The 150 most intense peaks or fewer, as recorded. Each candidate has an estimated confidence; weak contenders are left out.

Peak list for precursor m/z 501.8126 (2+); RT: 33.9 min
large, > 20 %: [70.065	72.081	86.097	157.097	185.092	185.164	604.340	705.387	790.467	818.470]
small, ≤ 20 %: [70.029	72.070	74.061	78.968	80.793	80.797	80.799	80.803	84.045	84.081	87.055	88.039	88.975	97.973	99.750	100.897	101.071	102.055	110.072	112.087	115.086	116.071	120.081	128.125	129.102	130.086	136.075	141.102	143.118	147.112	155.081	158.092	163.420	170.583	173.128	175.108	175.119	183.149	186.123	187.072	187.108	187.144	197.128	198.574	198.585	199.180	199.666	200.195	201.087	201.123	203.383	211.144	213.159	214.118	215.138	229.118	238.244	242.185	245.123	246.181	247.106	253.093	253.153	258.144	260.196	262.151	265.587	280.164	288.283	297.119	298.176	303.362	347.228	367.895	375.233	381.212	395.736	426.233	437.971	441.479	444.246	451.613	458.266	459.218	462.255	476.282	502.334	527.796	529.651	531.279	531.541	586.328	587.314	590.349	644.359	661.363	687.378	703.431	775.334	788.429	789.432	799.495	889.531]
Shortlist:
* LVSLKDSIK | almost certain
Modifications: none
Calculated mass: 1001.6121 Da
Explained intensity: 37%
Backbone bonds with an ion: 8 of 8
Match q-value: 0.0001
Measured neutral mass: 1001.611 Da
Ions assigned: 72.081 immonium V, 84.081 immonium K-NH3, 86.097 immonium L/I, 88.039 immonium D, 129.102 y1-H2O, 130.086 y1-NH3, 147.112 y1, 185.164 a2, 213.159 b2, 242.185 y2-H2O, 260.196 y2, 347.228 y3, 395.736 y7(2+), 444.246 y4-H2O, 462.255 y4, 590.349 y5, 703.431 y6, 790.467 y7, 889.531 y8
Probable second peptide in the scan: SPITQTLSR (2+), giving 175.119 y1, 185.092 b2, 262.151 y2, 298.176 b3, 375.233 y3, 476.282 y4, 604.340 y5, 705.387 y6, 818.470 y7

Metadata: The sample analysed here came from Schistosoma mansoni. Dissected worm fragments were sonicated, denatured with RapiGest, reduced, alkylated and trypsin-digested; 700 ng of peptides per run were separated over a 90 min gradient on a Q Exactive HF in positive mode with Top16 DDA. Conditions of this sample: material: esophageal fragment of adult worm; time: adult, 45 days after mouse infection. Peptides were produced with trypsin as the protease. Data acquired on Q Exactive HF.